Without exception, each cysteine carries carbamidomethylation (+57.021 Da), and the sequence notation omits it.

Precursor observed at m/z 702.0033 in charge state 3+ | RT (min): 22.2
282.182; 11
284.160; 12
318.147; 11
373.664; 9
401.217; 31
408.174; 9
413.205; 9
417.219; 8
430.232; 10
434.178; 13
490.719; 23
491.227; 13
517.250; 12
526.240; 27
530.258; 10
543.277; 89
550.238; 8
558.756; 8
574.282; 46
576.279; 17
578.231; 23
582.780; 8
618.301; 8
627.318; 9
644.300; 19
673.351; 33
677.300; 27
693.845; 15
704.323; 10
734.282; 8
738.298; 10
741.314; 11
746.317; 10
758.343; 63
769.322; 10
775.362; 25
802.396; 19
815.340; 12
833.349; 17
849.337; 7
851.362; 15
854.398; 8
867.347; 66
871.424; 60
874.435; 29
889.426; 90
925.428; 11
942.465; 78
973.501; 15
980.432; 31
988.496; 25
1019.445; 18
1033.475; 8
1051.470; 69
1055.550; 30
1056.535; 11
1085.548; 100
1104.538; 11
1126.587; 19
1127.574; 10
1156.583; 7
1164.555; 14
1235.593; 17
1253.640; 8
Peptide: MEM(ox)GLVSSPAPVSEVGSGPEK [leaning, 80%] or M(ox)EMGLVSSPAPVSEVGSGPEK [doubtful, 20%]
Positional isomers that this scan does not fully resolve.
Protein's organism: Myxococcus xanthus | Measured neutral mass: 2102.988 Da
Annotated peaks, taking the likeliest candidate: 1085.548 is y11, 889.426 is y9, 543.277 is y11 2+, 574.282 is y6, 673.351 is y7, 677.300 is b6, 988.496 is y10, 578.231 is b5, 802.396 is y8, 1019.445 is b10, 833.349 is b8-H2O, 851.362 is b8, 284.160 is internal-PVS, 318.147 is internal-M(ox)GL, 430.232 is y4, 746.317 is b7-H2O, 413.205 is y4-NH3, 627.318 is y13 2+, 550.238 is a5, 417.219 is internal-M(ox)GLV, 1253.640 is y13, 1156.583 is y12

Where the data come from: The sample was taken from Myxococcus xanthus DK 1622. Experimental condition: strain: DK1622 background; material: cells. Protease: trypsin. Instrument: Orbitrap Exploris 480, HCD.